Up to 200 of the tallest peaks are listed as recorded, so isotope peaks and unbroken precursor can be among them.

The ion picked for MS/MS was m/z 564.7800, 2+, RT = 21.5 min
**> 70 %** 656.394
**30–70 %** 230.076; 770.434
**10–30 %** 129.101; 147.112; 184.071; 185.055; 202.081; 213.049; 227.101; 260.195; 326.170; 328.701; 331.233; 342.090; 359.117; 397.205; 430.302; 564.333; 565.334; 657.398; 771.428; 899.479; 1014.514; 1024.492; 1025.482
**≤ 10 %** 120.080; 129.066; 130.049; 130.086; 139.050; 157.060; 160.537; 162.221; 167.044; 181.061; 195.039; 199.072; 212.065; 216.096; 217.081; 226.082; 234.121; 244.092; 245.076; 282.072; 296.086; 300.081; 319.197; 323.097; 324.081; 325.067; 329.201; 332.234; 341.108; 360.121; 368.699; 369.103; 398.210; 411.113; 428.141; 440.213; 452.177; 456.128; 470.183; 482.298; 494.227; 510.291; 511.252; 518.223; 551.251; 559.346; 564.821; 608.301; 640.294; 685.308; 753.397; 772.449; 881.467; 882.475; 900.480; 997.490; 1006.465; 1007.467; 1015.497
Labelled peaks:
129.101  y1-H2O
130.086  y1-NH3
147.112  y1
202.081  a2
212.065  b2-H2O
213.049  b2-NH3
216.096  EN-CO internal
217.081  DE-CO internal
226.082  EN-H2O internal
227.101  PE internal
230.076  b2
244.092  EN internal
245.076  DE internal
260.195  y2
326.170  PEV internal
328.701  y6++
329.201  y6++ iso1
331.233  y3
332.234  y3 iso1
341.108  b3-H2O
342.090  b3-NH3
359.117  b3
360.121  b3 iso1
397.205  PEVA internal
398.210  PEVA internal iso1
430.302  y4
440.213  NPEV internal
456.128  b4-NH3
470.183  ENPE internal
510.291  PEVAL internal
559.346  y5
656.394  y6
657.398  y6 iso1
770.434  y7
881.467  y8-H2O
882.475  y8-H2O iso1
899.479  y8
900.480  y8 iso1
997.490  y9-NH3
1014.514  y9
Assignment: NDENPEVALK
Match confidence: very strong, 99%
PTMs: none
Calculated monoisotopic mass: 1127.5459 Da
Error: -0.4 ppm
Backbone bonds with an ion: 9 of 9
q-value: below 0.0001
Protein match: non-specific serine/threonine protein kinase (CELE_W04B5.5, Q9UA62)
Position in protein: 50-59

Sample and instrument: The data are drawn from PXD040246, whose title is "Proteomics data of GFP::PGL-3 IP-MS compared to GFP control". In terms of species, the sample is from Caenorhabditis elegans. Sample details: material: embryos; treatment: heat stress (26 °C); extract: GFP-Trap immunoprecipitation. Digestion enzyme: trypsin. Tandem mass spectra were obtained on Orbitrap Exploris 480 by means of HCD fragmentation.